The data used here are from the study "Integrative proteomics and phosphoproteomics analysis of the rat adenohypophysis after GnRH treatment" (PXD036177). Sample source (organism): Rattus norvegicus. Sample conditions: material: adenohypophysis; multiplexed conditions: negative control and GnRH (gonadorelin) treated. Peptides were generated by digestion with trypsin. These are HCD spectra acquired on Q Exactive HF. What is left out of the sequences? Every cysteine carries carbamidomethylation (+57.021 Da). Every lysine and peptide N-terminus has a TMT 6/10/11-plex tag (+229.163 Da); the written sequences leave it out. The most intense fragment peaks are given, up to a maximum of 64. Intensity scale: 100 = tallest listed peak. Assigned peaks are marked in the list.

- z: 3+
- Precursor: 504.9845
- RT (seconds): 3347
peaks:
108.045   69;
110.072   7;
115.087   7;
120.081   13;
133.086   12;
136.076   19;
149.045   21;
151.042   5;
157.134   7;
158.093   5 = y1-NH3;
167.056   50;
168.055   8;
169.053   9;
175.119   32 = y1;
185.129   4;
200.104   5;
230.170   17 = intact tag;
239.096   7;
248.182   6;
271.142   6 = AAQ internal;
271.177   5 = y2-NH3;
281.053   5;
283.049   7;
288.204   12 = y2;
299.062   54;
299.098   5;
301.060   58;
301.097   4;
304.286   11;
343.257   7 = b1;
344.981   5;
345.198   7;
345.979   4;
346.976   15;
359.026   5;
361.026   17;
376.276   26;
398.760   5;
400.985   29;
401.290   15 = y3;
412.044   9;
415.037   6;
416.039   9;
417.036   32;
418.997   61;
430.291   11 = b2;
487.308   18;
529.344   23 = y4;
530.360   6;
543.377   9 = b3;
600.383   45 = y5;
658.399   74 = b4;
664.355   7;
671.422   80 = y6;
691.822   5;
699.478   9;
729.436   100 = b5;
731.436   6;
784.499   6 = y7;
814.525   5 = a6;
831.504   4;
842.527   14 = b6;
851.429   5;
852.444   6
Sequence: LSIDAIAAQLLR, secure
Mods: only the fixed ones
Chemical formula: C65[13C]4H122N17[15N]O19
Calculated monoisotopic mass: 1511.9238 Da
Precursor error: +5.2 ppm
Bonds covered: 11 of 11
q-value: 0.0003
From protein: RAB11-binding protein RELCH (Relch, A0A8I5ZRA1)
Precursor neutral mass: 1511.932 Da
Order taken from the database: none